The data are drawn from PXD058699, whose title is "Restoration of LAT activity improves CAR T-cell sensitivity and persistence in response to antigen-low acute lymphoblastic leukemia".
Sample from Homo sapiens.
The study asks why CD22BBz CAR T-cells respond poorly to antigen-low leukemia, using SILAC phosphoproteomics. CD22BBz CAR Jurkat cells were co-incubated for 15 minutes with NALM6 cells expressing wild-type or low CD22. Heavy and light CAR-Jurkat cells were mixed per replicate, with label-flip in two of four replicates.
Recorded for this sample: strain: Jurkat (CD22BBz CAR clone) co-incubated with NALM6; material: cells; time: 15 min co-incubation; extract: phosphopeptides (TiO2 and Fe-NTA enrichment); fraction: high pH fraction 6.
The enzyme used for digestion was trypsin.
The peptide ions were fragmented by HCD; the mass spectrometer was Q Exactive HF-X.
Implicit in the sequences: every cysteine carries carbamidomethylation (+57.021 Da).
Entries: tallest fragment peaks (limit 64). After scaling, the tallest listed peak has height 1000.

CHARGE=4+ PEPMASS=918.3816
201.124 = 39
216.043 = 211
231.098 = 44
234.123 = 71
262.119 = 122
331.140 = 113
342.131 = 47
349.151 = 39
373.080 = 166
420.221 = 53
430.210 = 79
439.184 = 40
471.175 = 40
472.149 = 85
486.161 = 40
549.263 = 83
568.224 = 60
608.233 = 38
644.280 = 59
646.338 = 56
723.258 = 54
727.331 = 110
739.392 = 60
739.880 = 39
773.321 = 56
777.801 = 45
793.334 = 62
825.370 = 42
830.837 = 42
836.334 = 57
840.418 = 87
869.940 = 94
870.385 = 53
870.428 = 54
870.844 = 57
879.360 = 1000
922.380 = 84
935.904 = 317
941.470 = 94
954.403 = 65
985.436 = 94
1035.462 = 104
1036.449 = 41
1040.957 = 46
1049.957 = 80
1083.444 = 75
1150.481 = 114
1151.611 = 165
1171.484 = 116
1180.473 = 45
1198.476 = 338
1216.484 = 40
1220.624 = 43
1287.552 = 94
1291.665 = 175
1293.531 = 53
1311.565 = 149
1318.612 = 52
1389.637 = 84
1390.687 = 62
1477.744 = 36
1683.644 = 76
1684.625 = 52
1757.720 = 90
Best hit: EPTEEKEEEDIY[Phospho]EVLPDEEHDLEEDESGTR, 0.75 / EPT[Phospho]EEKEEEDIYEVLPDEEHDLEEDESGTR, 0.25
Protein match: Src kinase-associated phosphoprotein 1 (SKAP1, Q86WV1)
Residues: 260-289
Taxon: Homo sapiens
Fragment annotation, assuming the first: y4 (420.221), y5 (549.263), y7 (793.334), y8 (922.380), y9 (1035.462), y10 (1150.481), y11 (1287.552), y11++ (644.280), y13++ (773.321), y14++ (830.837), y15 (1757.720), y15++ (879.360), y16++ (935.904), y17++ (985.436), y18++ (1049.957), y19++ (1171.484), b10 (1216.484), y15-NH3++ (870.844), y18-H2O++ (1040.957), b4-H2O (439.184), b5-H2O (568.224), b6-NH3++ (349.151), b7-H2O (825.370), b8-H2O (954.403), b9-H2O (1083.444), b10-H2O (1198.476), b11-H2O (1311.565), b12-H2O++ (777.801), b13-H2O (1683.644), b13-NH3 (1684.625), TE internal (231.098), PDE internal (342.131), Y[Phospho]E internal (373.080), PDEE internal (471.175), DIY[Phospho] internal (472.149), PDEEH internal (608.233), PDEEHD internal (723.258), immonium Y(ph) (216.043)